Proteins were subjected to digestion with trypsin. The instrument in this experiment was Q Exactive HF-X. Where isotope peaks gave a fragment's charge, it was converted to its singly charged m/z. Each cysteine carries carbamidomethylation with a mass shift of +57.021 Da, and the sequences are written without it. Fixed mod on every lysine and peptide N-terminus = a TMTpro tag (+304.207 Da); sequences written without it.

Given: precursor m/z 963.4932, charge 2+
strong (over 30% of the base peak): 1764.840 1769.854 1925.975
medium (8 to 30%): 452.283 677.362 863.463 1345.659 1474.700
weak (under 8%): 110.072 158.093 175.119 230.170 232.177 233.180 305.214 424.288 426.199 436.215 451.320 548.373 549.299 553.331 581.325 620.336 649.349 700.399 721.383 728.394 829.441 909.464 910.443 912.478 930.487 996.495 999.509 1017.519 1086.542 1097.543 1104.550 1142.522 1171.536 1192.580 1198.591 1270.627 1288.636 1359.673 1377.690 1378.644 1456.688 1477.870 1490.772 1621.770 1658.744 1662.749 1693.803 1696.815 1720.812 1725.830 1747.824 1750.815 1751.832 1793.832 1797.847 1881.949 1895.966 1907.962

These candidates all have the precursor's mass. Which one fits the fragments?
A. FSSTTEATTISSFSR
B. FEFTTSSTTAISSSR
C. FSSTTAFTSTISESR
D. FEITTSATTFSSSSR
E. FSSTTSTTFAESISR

B fits best.

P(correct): 99%
Fragment ions:
y1: 175.119
y4: 436.215
y5: 549.299
y6: 620.336
y7: 721.383
y9: 909.464
y10: 996.495
y11: 1097.543
y12: 1198.591
y13: 1345.659
y14: 1474.700
b1: 452.283
b2: 581.325
b3: 728.394
b4: 829.441
b5: 930.487
b6: 1017.519
b7: 1104.550
b10: 1377.690
b11: 1490.772
y1-NH3: 158.093
y14-H2O: 1456.688
b5-H2O: 912.478
b6-H2O: 999.509
b7-H2O: 1086.542
b9-H2O: 1288.636
b10-H2O: 1359.673
a1: 424.288
a2: 553.331
a3: 700.399
precursor: 1925.975
whole tag: 305.214